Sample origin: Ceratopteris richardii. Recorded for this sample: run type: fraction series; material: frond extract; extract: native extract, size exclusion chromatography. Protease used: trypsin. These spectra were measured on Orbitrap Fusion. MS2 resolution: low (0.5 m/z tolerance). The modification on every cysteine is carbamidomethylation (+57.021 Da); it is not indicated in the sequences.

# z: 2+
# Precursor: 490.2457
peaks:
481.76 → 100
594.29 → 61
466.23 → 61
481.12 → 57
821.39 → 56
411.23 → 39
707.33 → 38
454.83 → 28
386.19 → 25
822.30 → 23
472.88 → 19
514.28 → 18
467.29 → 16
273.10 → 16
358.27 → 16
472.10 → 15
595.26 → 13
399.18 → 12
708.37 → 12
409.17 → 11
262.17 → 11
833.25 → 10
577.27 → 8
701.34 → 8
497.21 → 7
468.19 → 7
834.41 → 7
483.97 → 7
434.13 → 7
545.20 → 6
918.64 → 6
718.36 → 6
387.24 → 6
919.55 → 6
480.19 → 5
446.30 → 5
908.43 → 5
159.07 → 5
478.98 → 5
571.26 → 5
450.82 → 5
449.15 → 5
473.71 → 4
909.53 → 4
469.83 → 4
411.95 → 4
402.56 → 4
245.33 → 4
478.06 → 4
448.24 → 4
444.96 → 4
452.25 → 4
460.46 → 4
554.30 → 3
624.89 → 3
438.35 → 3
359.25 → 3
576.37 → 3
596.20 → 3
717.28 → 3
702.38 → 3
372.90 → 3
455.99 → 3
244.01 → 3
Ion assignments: 159.07 [b2], 244.01 [y2-H2O], 262.17 [y2], 273.10 [b3], 386.19 [b4], 387.24 [b4 M+1], 409.17 [y3], 411.23 [y7^2], 448.24 [y4-H2O], 449.15 [y4-NH3], 454.83 [y8^2], 466.23 [y4], 467.29 [y4 M+1], 481.12 [precursor-H2O^2], 497.21 [b5-NH3], 514.28 [b5], 554.30 [b6-NH3], 571.26 [b6], 577.27 [y5-NH3], 594.29 [y5], 595.26 [y5 M+1], 701.34 [b7-NH3], 702.38 [b7-NH3 M+1], 707.33 [y6], 708.37 [y6 M+1], 718.36 [b7], 821.39 [y7], 822.30 [y7 M+1], 833.25 [b8], 834.41 [b8 M+1], 908.43 [y8]
Plausible peptides:
#1 ASNLQGFDK [0.99]
Modifications: none
Formula: C42H66N12O15
Calculated mass: 978.4771 Da
Error: -0.2 ppm
Explained intensity: 67%
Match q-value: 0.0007
Protein match: Chlorophyll a-b binding protein, chloroplastic (KP509_04G028300, A0A8T2UXT2)
Position in protein: 188-196
Protein's organism: Ceratopteris richardii
Observed mass: 978.477 Da
Stretches of unproven order: none